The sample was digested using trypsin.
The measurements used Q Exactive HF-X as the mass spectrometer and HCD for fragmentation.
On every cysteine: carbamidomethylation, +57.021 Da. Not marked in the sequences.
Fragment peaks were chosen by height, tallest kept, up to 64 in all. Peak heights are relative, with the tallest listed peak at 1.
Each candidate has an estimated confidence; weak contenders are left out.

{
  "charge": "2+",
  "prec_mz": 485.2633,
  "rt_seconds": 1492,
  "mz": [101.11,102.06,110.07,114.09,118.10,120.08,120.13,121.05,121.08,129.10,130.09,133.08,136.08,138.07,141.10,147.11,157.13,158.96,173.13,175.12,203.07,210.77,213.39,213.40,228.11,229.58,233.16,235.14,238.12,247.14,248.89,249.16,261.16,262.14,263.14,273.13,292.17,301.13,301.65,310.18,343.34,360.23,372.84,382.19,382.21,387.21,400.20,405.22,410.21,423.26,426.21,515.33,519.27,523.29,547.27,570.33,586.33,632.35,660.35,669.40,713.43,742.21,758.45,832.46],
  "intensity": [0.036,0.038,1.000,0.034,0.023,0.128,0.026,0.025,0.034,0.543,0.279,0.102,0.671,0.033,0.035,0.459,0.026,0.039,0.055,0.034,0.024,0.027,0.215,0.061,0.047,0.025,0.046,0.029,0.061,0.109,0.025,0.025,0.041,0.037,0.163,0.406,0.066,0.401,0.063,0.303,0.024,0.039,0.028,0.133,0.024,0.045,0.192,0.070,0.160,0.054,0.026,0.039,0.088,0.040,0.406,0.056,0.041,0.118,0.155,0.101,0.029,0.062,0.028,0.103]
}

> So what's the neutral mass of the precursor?
Take the m/z, subtract 1.00728, multiply what remains by 2, and you get 968.512 Da.

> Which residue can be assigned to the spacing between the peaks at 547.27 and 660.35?
The spacing of 113.08 matches leucine or isoleucine (L/I), whose residue mass is 113.08.

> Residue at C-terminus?
The residue is lysine (K).

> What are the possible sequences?
- HYVFIYK | 99%

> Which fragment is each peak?
Imm-H: 110.07
Imm-Y: 136.08
y1-H2O: 129.10
y1: 147.11
b4: 547.27
a2: 273.13
b2: 301.13
y2: 310.18
y1-NH3: 130.09
b3: 400.20
int. YV: 263.14
int. YVF: 410.21
b5: 660.35
b3-H2O: 382.19
Imm-F: 120.08
a5: 632.35
int. VF: 247.14
y6: 832.46
y5: 669.40
a4: 519.27
y2-H2O: 292.17
y4: 570.33
y3: 423.26
int. FI-CO: 233.16
int. FI: 261.16
int. YVFI: 523.29
int. VFI: 360.23
Imm-K: 101.11
int. YV-CO: 235.14